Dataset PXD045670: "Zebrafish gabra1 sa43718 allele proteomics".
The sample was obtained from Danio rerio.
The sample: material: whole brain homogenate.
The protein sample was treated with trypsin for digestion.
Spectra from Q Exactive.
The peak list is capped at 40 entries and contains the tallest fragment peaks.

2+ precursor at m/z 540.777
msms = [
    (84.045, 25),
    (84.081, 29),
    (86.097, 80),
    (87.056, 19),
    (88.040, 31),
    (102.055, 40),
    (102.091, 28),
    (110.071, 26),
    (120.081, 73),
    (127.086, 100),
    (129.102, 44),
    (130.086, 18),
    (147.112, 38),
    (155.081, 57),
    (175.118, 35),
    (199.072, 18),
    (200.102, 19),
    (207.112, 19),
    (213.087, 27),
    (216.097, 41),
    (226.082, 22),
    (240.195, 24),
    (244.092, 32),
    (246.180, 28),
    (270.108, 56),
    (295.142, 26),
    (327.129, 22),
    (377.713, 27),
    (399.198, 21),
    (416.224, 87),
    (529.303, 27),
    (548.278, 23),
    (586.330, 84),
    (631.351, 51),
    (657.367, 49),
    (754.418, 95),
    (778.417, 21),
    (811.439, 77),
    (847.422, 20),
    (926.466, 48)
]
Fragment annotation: 175.118: y1 | 631.351: y7 | 778.417: y8 | 216.097: b3 | 120.081: immonium F
Rank 1: ASGSFGGGSVVR (fairly confident)
Monoisotopic mass: 1079.5360 Da
Bonds covered: 4 of 11
Source protein: Desmin (desma, F1R8W3)